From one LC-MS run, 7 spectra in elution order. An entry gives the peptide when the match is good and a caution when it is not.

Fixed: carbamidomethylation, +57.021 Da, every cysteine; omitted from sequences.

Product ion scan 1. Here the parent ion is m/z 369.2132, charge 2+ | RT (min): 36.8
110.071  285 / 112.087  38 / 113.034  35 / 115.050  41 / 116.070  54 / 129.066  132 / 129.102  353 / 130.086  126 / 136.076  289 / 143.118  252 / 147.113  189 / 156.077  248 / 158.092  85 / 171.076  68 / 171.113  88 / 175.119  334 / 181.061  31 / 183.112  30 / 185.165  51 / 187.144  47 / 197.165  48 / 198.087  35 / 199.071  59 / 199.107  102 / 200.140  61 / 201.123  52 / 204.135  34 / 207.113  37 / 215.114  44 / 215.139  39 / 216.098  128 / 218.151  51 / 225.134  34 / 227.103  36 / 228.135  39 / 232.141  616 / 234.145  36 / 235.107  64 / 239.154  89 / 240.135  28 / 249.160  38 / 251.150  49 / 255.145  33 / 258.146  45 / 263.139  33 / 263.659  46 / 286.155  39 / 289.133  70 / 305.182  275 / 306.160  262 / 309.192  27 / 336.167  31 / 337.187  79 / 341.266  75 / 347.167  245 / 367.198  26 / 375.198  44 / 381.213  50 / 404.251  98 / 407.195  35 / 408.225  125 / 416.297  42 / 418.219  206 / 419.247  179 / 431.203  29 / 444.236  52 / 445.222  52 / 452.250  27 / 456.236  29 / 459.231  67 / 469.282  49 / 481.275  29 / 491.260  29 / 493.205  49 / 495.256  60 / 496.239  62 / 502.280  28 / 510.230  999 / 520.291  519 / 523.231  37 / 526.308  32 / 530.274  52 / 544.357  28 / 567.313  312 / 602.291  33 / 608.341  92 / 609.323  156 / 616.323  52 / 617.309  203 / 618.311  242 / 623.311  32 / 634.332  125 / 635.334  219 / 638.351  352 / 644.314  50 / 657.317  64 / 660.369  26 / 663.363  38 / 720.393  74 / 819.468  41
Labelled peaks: {"y1-H2O": 129.102, "y6": 638.351, "y5": 567.313, "imm Y": 136.076, "y3": 305.182, "a2": 143.118, "y1": 147.113, "y1-NH3": 130.086, "y4": 404.251, "b2": 171.113, "y2-H2O": 200.140, "y2-NH3": 201.123, "y2": 218.151}
Putative IDs:
1. VAYVSAK [good]
Molecular formula: C34H56N8O10; Monoisotopic mass: 736.4119 Da; Measured neutral mass: 736.412 Da; Stretches of unproven order: none

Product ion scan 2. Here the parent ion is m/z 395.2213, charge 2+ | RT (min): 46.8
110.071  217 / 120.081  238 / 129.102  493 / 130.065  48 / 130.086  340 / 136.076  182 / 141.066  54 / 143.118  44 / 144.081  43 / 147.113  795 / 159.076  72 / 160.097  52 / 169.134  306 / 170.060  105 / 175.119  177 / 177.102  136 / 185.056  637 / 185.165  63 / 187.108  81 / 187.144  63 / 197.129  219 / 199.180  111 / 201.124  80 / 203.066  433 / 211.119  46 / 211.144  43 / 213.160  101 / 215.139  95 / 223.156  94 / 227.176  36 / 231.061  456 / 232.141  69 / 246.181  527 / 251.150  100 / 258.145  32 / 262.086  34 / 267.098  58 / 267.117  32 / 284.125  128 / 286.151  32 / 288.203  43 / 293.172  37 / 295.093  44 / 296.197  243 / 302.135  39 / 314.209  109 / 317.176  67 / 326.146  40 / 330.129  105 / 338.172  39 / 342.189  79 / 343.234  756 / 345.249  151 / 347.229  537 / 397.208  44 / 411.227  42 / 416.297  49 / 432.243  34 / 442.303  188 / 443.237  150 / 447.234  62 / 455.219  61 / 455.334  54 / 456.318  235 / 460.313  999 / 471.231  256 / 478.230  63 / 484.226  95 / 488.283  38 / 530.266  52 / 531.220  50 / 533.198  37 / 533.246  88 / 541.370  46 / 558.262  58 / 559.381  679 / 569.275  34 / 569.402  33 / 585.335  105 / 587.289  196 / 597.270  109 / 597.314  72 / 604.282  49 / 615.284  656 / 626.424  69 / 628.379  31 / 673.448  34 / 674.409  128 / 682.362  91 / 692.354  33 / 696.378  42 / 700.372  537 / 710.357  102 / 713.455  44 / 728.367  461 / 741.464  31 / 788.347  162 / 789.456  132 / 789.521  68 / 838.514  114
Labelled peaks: {"y1": 147.113, "y5": 559.381, "y2": 246.181, "y1-H2O": 129.102, "b2": 231.061, "a2": 203.066, "y1-NH3": 130.086, "ITV-H2O internal": 296.197, "y3": 345.249, "y6": 674.409, "ITV internal": 314.209, "y4-NH3++": 215.139, "y5-H2O": 541.370}
Putative IDs:
1. DDITVVK [tentative]
Measured neutral mass: 788.428 Da

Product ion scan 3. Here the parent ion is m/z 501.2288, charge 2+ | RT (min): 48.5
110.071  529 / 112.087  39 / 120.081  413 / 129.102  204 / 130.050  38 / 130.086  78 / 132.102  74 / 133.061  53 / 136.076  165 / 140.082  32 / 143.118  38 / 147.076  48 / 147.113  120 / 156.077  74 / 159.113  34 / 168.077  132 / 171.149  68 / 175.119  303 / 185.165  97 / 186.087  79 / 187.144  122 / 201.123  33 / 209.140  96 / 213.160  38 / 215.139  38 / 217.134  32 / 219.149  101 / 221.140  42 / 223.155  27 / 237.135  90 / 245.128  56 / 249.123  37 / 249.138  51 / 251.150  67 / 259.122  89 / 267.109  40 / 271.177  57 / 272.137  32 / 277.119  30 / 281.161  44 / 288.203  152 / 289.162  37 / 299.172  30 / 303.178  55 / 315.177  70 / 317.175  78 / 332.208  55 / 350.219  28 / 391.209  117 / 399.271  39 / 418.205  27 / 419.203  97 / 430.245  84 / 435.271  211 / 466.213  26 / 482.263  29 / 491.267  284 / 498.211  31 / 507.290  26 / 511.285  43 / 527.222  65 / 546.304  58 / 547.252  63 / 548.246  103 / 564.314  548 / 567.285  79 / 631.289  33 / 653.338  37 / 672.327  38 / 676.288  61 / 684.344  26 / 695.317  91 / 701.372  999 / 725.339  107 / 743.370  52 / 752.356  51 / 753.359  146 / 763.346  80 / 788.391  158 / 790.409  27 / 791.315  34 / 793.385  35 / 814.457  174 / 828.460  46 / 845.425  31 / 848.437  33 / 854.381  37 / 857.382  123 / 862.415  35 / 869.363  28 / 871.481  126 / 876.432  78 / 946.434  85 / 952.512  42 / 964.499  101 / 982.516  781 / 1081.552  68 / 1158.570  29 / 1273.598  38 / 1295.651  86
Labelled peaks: none
Putative IDs: not identified
Measured neutral mass: 1000.443 Da

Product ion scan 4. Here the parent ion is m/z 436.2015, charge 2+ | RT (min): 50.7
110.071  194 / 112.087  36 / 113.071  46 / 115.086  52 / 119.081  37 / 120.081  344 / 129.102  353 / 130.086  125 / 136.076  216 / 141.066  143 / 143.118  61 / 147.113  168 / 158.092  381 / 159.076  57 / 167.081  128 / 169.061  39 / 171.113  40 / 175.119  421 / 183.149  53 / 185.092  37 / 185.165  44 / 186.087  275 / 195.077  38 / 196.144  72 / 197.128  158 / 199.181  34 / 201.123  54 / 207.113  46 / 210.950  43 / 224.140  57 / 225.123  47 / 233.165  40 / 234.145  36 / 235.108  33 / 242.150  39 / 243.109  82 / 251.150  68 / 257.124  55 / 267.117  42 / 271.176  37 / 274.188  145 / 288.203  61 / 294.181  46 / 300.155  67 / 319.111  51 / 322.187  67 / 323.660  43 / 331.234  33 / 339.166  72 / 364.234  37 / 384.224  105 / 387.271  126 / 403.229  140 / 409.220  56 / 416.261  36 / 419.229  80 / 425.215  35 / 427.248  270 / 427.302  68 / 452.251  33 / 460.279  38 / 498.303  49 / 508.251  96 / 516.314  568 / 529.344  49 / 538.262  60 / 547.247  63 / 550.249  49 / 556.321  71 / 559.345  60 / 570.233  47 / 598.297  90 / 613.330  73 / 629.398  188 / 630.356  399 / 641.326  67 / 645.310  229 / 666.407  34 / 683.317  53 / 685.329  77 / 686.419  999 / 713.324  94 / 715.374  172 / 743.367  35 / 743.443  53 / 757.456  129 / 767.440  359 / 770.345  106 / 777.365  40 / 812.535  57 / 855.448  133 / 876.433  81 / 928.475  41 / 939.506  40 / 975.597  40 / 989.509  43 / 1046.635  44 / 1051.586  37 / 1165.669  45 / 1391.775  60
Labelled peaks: {"y1": 175.119, "y1-NH3": 158.092, "imm F": 120.081, "b2-H2O": 141.066, "y6": 770.345, "y5": 713.324, "y4": 598.297, "y2": 322.187, "b2": 159.076, "imm R-NH3": 112.087}
Putative IDs:
1. TGDFEFR [fair]
Measured neutral mass: 870.388 Da

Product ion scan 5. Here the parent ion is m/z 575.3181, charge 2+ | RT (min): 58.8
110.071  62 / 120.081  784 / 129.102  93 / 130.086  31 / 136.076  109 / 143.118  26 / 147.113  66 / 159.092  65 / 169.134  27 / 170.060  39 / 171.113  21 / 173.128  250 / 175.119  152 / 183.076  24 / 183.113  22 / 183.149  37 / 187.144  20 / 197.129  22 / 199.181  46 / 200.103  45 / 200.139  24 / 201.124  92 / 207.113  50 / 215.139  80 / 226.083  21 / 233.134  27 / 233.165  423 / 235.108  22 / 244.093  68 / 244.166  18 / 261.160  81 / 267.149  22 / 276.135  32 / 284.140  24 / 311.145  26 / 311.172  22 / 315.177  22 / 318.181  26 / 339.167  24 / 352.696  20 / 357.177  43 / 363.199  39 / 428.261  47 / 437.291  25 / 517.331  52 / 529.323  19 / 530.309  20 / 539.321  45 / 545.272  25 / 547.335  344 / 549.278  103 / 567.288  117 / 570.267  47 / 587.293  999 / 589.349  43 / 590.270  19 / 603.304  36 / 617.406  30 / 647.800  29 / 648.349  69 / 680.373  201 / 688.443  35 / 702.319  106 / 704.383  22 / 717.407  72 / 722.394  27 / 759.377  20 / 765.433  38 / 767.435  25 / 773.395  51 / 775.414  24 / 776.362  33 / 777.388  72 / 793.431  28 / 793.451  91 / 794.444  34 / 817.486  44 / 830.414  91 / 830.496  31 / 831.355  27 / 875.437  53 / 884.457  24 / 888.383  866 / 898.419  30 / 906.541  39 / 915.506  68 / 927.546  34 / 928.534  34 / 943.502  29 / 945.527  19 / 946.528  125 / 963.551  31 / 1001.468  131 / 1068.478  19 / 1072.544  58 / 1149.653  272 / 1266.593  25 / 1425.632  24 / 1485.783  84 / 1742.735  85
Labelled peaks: {"y9-NH3": 946.528, "y1-H2O": 129.102, "y5-H2O++": 261.160, "y1": 147.113, "imm W": 159.092, "y5": 539.321, "y9": 963.551, "y1-NH3": 130.086, "y7": 767.435, "b2": 284.140, "y2": 244.166}
Putative IDs:
1. WPVVEPPTPK [fair]
Measured neutral mass: 1148.622 Da
Likely also present: HRVEVTAPLQGMILR (3+, m/z 574.00): y1 175.119, y5 589.349, y6 717.407, b6 722.394, b7 793.431, y7 830.496, y8 927.546

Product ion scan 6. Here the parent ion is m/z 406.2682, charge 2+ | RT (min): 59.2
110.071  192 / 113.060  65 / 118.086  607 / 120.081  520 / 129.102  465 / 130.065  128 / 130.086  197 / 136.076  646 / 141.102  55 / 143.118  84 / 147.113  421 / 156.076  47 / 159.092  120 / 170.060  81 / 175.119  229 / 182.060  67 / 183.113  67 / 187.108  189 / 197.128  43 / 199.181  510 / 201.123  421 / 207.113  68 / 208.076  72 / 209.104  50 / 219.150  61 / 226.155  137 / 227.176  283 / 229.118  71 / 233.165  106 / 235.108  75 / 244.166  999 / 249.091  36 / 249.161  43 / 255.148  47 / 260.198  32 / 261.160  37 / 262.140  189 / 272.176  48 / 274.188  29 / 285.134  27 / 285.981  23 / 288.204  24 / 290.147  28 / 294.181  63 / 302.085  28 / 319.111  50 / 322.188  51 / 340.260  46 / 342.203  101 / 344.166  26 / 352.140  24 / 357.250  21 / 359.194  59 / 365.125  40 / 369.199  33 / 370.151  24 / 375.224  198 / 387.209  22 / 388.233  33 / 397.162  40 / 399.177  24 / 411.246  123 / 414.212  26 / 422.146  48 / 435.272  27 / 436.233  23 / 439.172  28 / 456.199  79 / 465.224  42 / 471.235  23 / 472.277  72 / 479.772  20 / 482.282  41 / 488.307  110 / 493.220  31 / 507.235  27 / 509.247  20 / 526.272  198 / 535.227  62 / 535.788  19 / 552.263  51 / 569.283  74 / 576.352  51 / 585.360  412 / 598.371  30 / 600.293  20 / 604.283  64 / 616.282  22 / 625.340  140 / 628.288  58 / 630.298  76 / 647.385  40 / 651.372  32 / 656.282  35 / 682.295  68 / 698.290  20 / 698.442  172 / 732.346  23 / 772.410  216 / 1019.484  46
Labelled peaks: {"y2": 244.166, "a2": 199.181, "y1-H2O": 129.102, "y1": 147.113, "y5": 585.360, "b2": 227.176, "y1-NH3": 130.086, "y6": 698.442, "y2-H2O": 226.155, "LID internal": 342.203, "y4": 472.277, "y3": 359.194, "b3": 340.260}
Putative IDs:
1. LLLIDPK [good]
Molecular formula: C39H70N8O10; Monoisotopic mass: 810.5215 Da; Measured neutral mass: 810.522 Da; Stretches of unproven order: none

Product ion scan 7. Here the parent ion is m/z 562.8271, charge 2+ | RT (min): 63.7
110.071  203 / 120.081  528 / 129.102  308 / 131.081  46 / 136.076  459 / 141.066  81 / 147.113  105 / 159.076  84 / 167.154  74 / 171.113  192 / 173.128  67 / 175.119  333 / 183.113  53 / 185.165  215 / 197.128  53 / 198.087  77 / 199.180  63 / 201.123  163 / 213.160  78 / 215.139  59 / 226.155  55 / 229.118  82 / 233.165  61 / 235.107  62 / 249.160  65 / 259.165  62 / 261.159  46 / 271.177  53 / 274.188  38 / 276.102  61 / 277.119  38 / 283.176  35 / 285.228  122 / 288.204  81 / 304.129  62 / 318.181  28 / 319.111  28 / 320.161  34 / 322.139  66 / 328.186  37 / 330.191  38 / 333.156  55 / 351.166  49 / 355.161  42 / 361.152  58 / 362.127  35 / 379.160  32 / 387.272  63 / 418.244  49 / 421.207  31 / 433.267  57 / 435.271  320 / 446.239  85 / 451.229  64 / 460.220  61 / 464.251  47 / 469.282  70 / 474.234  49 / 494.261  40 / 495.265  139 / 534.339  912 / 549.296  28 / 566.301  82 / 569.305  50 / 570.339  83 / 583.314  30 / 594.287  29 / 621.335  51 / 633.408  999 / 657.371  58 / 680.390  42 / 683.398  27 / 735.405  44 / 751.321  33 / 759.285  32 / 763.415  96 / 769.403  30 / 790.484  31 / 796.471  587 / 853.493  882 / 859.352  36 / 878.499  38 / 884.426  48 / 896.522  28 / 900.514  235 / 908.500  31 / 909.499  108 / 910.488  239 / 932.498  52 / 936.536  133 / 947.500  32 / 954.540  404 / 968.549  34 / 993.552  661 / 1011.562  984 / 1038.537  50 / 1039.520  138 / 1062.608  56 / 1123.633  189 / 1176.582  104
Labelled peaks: {"y5": 633.408, "y9": 1011.562, "y4": 534.339, "y7": 853.493, "y9-H2O": 993.552, "y6": 796.471, "imm F": 120.081, "imm Y": 136.076, "y8": 954.540, "y1": 175.119, "y3": 435.271, "b2": 171.113, "y8-H2O": 936.536, "GT internal": 159.076, "y2": 288.204, "GT-H2O internal": 141.066, "TGY internal": 322.139, "TGY-H2O internal": 304.129, "FI-CO internal": 233.165, "y2-NH3": 271.177, "b5-H2O": 474.234, "y3-NH3": 418.244, "GT-CO internal": 131.081, "FI internal": 261.159, "GYV internal": 320.161, "GTGY internal": 379.160, "TGYV internal": 421.207}
Putative IDs:
1. LGTGYVVFIR [firm]
Molecular formula: C54H85N13O13; Monoisotopic mass: 1123.6390 Da; Measured neutral mass: 1123.640 Da; Stretches of unproven order: none

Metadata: Digest: trypsin. Instrument = Orbitrap Exploris 480.